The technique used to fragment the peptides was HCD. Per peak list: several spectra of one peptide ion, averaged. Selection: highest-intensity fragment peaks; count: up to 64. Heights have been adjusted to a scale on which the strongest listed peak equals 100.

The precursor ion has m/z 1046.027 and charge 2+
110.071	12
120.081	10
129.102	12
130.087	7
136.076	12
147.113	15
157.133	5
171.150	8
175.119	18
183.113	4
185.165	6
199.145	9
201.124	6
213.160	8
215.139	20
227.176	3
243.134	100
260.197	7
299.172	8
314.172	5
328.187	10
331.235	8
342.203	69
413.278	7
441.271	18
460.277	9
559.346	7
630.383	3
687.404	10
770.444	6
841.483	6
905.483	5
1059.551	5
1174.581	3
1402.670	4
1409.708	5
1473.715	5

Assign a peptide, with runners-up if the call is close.
IEVVIANNDAM(+15.99)AM(+15.99)GAVEALK
ID confidence: confident

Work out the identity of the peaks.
[(147.113, "y1 +K"), (260.197, "y2 +L"), (331.235, "y3 +A"), (460.277, "y4 +E"), (559.346, "y5 +V"), (630.383, "y6 +A"), (687.404, "y7 +G"), (905.483, "y9 +AM(+15.99)"), (243.134, "b2 +IE"), (342.203, "b3 +V"), (441.271, "b4 +V"), (129.102, "y1-H2O"), (130.087, "y1-NH3"), (770.444, "y8-CH4SO"), (841.483, "y9-CH4SO"), (1059.551, "y11-CH4SO"), (1174.581, "y12-CH4SO"), (1402.670, "y14-CH4SO"), (1473.715, "y15-CH4SO"), (215.139, "a2"), (413.278, "a4"), (171.150, "int. VV-CO"), (185.165, "int. VI-CO"), (199.145, "int. VV"), (213.160, "int. VI"), (299.172, "int. IAN"), (314.172, "int. EAL"), (328.187, "int. EVV")]

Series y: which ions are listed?
y1, y2, y3, y4, y5, y6, y7 and y9.